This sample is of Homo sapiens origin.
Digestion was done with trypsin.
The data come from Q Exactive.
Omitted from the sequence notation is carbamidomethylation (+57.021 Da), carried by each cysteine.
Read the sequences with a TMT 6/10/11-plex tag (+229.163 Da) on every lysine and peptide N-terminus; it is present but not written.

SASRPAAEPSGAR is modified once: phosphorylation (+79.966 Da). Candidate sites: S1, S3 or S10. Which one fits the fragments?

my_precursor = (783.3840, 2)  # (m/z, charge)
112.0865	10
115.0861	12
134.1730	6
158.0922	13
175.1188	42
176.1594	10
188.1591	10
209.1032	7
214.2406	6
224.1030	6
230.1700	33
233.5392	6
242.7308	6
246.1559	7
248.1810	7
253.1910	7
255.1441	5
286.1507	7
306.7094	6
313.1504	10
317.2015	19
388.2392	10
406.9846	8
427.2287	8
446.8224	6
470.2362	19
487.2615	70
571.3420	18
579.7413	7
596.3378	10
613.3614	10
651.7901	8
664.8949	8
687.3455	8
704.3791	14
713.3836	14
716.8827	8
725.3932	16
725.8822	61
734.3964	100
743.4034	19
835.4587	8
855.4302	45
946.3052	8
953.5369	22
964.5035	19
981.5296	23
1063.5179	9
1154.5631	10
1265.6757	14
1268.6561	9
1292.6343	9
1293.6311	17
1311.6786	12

The modification lies on S3, hence SAS(ph)RPAAEPSGAR. It is S3, and not S1, that fits b1 at 317.2015 and b2 at 388.2392. There is a fit between y5 at 487.2615, y7 at 687.3455 and y9 at 855.4302 and S3, and none between y5 at 487.2615, y7 at 687.3455 and y9 at 855.4302 and S10.

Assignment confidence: 98%
Interpreted peaks:
immonium R-NH3: 112.0865
y1-NH3: 158.0922
y1: 175.1188
whole tag: 230.1700
y2: 246.1559
y3-NH3: 286.1507
internal PSGA: 313.1504
b1: 317.2015
b2: 388.2392
y5-NH3: 470.2362
y5: 487.2615
b4-H3PO4: 613.3614
y7: 687.3455
precursor-H3PO4^2+: 734.3964
y9: 855.4302
b8-H3PO4: 981.5296